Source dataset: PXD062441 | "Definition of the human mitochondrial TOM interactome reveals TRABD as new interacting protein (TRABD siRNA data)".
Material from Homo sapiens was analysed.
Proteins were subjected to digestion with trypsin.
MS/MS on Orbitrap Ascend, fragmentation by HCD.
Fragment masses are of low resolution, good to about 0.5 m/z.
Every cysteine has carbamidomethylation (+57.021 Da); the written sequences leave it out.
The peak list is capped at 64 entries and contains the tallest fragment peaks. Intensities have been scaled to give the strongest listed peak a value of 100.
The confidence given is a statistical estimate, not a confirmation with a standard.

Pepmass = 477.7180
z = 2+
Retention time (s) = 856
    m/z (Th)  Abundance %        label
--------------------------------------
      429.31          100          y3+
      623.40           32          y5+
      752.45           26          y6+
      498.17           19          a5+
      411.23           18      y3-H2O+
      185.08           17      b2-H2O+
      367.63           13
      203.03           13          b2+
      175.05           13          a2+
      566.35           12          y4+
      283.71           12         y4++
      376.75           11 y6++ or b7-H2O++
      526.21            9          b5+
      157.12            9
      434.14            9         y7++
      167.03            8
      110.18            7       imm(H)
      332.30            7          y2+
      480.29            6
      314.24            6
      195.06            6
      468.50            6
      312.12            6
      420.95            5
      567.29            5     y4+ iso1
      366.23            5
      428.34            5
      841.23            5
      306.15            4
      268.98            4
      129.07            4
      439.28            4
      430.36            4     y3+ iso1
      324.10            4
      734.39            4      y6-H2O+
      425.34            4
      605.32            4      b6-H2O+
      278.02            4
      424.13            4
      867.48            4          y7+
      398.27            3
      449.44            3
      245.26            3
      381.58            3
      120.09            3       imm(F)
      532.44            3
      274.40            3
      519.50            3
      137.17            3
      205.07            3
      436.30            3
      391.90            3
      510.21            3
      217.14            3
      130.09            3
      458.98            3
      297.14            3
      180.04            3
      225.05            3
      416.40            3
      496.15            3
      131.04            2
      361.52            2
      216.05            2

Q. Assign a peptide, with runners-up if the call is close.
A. SDEGHPFR[Label:13C(6)15N(4)]
Confidence in the match: 0.99

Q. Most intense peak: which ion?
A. The ion observed at m/z 429.31 is y3+. It represents the last 3 residues (PFR), charge 1+.

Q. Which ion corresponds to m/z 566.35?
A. The ion observed at m/z 566.35 is y4+. It represents the last 4 residues (HPFR), charge 1+.